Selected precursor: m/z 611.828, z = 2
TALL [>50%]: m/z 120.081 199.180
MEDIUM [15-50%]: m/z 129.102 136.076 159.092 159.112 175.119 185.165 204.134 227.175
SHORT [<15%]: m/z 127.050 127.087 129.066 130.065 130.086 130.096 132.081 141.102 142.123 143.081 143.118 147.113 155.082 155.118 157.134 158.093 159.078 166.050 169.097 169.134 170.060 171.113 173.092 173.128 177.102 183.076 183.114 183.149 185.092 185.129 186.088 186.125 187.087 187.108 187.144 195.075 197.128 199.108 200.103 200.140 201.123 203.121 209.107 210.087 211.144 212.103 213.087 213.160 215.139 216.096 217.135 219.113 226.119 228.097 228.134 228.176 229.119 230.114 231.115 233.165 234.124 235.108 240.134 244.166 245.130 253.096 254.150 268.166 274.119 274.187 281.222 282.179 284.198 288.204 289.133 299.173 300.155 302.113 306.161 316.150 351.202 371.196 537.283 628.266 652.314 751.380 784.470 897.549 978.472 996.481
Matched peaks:
147.113: y1+
204.134: y2+
351.202: y3+
537.283: y4+
652.314: y5+
751.380: y6+
996.481: y9+
227.175: b2+
284.198: b3+
129.102: y1-H2O+
130.086: y1-NH3+
186.125: y2-H2O+
187.108: y2-NH3+
978.472: y9-H2O+
199.180: a2+
316.150: internal TVD
120.081: imm F
159.092: imm W
Proposed peptide: LIGSTVDWFGK (prob. 0.99)
Mods: none; Calculated monoisotopic mass: 1221.6394 Da; Matched intensity: 43%; Precursor neutral mass: 1221.641 Da; Residues the ladder does not order: S4-T5

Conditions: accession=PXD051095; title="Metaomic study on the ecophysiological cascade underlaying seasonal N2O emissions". Recorded for this sample: organism: wastewater treatment plant microbial community; extract: total protein, tryptic peptides. The protease used was trypsin. Instrument and fragmentation method: Q Exactive Plus, HCD.